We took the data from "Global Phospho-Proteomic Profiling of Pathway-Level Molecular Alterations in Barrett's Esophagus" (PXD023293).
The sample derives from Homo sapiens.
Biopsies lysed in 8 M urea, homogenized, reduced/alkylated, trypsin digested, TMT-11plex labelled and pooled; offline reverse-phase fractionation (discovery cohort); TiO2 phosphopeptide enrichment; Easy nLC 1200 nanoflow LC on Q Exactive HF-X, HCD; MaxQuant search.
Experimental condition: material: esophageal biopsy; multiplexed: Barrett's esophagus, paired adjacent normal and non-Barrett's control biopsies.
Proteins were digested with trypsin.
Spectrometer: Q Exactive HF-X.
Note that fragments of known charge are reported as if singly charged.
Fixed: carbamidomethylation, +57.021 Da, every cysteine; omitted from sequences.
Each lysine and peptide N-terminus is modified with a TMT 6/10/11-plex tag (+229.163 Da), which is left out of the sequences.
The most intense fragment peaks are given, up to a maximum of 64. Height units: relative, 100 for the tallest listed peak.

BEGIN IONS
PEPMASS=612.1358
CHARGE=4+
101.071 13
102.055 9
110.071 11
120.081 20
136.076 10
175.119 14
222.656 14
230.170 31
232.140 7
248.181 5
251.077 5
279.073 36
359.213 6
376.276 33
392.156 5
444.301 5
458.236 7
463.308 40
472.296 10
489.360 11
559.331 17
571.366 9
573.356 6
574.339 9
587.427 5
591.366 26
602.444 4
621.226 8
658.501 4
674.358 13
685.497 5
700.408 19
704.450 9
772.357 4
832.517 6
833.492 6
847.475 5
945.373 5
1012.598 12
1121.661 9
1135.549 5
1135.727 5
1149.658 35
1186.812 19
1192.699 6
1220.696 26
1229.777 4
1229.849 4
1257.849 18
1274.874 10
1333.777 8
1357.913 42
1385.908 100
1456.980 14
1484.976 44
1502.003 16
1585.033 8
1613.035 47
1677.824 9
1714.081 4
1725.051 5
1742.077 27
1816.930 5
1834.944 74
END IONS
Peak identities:
- 101.071: imm. Q
- 102.055: imm. E
- 230.170: tag ion
- 376.276: y1
- 463.308: y2
- 573.356: y3-H2O
- 574.339: y3-NH3
- 587.427: b1
- 591.366: y3
- 704.450: y4
- 833.492: y5
- 1186.812: b4
- 1229.849: a5
- 1257.849: b5
- 1357.913: a6
- 1385.908: b6
- 1456.980: a7
- 1484.976: b7
- 1585.033: a8
- 1613.035: b8
- 1714.081: a9
- 1725.051: b9-NH3
- 1742.077: b9
Best hit: KKLEAQVQELQSK (secure, 99%)
Modifications: only the fixed ones
Chemical formula: C98[13C]16H197N23[15N]4O30
Explained intensity: 52%
Cleavages seen: 10 of 12
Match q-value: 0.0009
Precursor neutral mass: 2444.514 Da